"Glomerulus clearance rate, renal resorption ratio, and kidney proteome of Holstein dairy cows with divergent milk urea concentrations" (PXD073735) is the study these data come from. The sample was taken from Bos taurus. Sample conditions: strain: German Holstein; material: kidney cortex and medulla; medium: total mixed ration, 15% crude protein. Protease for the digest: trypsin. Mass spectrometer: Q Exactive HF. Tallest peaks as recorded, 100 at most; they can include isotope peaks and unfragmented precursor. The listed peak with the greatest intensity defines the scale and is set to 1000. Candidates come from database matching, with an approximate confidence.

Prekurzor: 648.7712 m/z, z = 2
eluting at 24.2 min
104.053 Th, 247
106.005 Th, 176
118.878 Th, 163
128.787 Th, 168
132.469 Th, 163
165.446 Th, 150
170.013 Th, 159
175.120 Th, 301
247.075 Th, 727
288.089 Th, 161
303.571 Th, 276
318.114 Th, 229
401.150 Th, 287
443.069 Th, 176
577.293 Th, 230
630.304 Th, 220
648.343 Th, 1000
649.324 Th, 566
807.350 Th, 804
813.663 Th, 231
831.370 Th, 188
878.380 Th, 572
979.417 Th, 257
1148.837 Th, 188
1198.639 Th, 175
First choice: MDATAN[Deamidated]DVTSDR (95%)
Modified residues: deamidation on N6
Chemical formula: C49H81N15O24S
Backbone bonds with an ion: 6 of 11
Neutral mass: 1295.528 Da
Order not fixed by the main ion series: M1-D2, N6-D7, V8-D11
Peak identities:
* 104.053 = M immonium
* 175.120 = y1
* 247.075 = b2
* 318.114 = b3
* 401.150 = b4-H2O
* 577.293 = y5
* 807.350 = y7
* 878.380 = y8
* 979.417 = y9